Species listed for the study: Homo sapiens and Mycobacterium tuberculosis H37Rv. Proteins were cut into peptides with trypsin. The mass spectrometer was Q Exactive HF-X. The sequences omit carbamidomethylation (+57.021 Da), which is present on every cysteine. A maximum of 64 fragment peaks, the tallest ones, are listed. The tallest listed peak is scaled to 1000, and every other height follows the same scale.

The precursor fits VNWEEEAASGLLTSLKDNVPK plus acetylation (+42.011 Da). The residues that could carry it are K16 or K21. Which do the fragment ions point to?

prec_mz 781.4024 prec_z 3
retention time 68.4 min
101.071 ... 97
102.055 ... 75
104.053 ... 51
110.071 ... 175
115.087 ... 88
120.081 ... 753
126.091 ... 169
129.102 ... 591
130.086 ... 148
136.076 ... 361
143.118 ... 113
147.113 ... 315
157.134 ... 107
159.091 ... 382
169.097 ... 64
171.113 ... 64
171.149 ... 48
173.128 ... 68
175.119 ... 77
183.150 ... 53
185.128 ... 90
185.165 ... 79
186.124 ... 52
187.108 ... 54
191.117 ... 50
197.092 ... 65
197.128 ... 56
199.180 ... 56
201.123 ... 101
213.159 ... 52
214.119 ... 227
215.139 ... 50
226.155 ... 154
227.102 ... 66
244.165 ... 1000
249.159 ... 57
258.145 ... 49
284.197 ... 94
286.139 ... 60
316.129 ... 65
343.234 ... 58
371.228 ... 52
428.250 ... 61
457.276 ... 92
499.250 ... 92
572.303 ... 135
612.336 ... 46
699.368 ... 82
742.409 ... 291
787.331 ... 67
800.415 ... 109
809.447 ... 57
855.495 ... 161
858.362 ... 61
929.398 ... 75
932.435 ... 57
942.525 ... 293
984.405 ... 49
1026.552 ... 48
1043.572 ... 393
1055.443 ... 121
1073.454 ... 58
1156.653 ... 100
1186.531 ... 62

The ions y1 at 147.113, y2 at 244.165 and y5 at 572.303 fit K16 and not K21. The modified site is K16, giving VNWEEEAASGLLTSLK[+42.0106]DNVPK.

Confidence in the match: 90%
Labelled peaks:
244.17  y2
129.10  y1-H2O
1043.57  y9
159.09  immonium W
147.11  y1
942.53  y8
742.41  y6
214.12  b2
126.09  immonium K(ac)-NH3
855.50  y7
226.16  y2-H2O
130.09  y1-NH3
572.30  y5
1055.44  b10-H2O
143.12  immonium K(ac)
201.12  SL internal
1156.65  y10
284.20  LK[+42.0106] internal
499.25  K[+42.0106]DNV internal
457.28  y4
102.06  immonium E
929.40  b8
173.13  SL-CO internal
787.33  b6
197.09  b2-NH3
316.13  WE internal
171.11  GL internal
1186.53  b11
858.36  b7
428.25  y7^2
286.14  K[+42.0106]D internal
343.23  y3
1073.45  b10
197.13  VP internal
186.12  a2
371.23  SLK[+42.0106] internal
215.14  LT internal
258.15  SGL internal
1026.55  y9-NH3